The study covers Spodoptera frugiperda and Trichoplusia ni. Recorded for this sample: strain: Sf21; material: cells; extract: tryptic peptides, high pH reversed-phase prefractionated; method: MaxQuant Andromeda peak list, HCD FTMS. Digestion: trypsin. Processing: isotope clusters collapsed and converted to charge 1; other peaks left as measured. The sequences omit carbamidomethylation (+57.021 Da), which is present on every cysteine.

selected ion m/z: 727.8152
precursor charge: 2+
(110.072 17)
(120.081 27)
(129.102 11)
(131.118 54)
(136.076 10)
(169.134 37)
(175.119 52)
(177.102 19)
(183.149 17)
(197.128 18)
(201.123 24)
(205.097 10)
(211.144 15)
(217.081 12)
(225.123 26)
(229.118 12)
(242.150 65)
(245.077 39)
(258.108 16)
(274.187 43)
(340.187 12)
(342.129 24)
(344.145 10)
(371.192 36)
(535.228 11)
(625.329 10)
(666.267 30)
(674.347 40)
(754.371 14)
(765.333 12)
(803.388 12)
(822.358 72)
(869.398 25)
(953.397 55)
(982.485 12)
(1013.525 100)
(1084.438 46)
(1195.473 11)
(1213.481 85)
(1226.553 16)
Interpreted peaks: y1 +R = 175.119, y4 +CAE = 535.228, y5 +M = 666.267, y6 +V = 765.333, y7 +G = 822.358, y8 +M = 953.397, y9 +M = 1084.438, y10 +E = 1213.481, b2 +LQ = 242.150, b3 +E = 371.192, y10-H2O = 1195.473, b2-NH3 = 225.123, internal-QE = 258.108
Leading candidate: LQEMMGVMCAER (firm, 99%)
Monoisotopic mass: 1453.6186 Da; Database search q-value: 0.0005; Neutral mass: 1453.616 Da; Stretches of unproven order: L1-Q2, C9-E11